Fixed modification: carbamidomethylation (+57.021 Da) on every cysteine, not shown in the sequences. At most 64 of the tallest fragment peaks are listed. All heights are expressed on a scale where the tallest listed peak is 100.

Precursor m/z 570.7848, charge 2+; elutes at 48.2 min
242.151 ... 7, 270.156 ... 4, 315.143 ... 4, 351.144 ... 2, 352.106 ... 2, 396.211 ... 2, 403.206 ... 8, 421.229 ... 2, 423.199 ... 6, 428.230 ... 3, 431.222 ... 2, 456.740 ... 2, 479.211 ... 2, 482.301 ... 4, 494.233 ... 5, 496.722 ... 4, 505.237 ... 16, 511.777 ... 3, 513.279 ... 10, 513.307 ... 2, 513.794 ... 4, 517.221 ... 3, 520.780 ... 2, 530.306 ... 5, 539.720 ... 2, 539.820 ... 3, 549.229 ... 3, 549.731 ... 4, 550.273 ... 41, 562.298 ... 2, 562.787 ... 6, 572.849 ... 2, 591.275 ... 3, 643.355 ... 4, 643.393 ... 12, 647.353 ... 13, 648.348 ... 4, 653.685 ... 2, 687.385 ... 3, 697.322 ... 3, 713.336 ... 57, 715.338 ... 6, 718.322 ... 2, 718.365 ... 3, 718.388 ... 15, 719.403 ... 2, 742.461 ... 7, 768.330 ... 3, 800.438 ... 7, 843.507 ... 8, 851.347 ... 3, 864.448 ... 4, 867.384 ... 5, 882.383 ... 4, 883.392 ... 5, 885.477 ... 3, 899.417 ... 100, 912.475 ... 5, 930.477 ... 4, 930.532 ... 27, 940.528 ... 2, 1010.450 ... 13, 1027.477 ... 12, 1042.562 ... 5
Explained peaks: 242.15 is b2; 315.14 is int(QW); 403.21 is y3; 428.23 is b3; 550.27 is y4; 713.34 is y5; 882.38 is y6-NH3; 899.42 is y6; 1010.45 is y7-NH3; 1027.48 is y7
Peptide call: IQWYFNNR
How sure: very strong, 98%
Could also be: n/a
Mods: none; Theoretical neutral mass: 1139.5512 Da; Order not shown by the fragments: N6-R8

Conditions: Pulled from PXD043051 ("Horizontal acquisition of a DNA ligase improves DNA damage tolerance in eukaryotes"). Organism: Adineta vaga. Sample details: material: whole animal soluble protein extract. Proteins were subjected to digestion with trypsin. The mass spectrometer used for acquisition was timsTOF Pro.